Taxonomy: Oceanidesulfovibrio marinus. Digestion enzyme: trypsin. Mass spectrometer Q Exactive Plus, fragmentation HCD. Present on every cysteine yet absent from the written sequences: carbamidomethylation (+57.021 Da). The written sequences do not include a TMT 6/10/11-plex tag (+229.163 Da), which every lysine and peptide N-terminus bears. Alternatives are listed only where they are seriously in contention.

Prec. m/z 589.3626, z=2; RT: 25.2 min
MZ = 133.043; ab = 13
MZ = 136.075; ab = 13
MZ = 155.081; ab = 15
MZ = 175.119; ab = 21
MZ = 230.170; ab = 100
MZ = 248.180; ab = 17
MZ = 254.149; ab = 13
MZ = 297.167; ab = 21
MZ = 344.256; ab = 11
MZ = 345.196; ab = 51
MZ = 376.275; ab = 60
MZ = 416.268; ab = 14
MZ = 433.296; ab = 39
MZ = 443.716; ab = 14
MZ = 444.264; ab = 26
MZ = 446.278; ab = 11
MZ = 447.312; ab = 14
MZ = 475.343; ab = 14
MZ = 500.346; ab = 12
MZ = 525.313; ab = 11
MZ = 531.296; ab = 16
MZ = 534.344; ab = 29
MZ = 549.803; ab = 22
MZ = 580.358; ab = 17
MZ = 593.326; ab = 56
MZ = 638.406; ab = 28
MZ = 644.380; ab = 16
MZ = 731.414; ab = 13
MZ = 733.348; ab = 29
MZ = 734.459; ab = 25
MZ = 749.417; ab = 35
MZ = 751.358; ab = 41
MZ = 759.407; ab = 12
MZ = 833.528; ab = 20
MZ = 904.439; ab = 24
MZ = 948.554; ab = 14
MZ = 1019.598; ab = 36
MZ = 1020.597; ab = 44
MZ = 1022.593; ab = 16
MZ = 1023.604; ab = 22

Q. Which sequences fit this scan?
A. DVSLSAK
Assignment confidence: 99%

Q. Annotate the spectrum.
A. cleaved tag 230.17 | b(1) 345.20 | y(1) 376.28 | a(2) 416.27 | b(2) 444.26 | y(2) 447.31 | b(3) 531.30 | y(3) 534.34 | parent-H2O²⁺ 580.36 | b(4) 644.38 | b(5) 731.41 | y(5) 734.46 | y(6) 833.53

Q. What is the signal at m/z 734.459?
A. m/z 734.459 = y(5); the last 5 residues (SLSAK), charge 1+.

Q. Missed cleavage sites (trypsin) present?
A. None present.

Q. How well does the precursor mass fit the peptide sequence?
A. Calculated m/z: 589.3633; error: -1.1 ppm.

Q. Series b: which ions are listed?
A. b1, b2, b3, b4 and b5.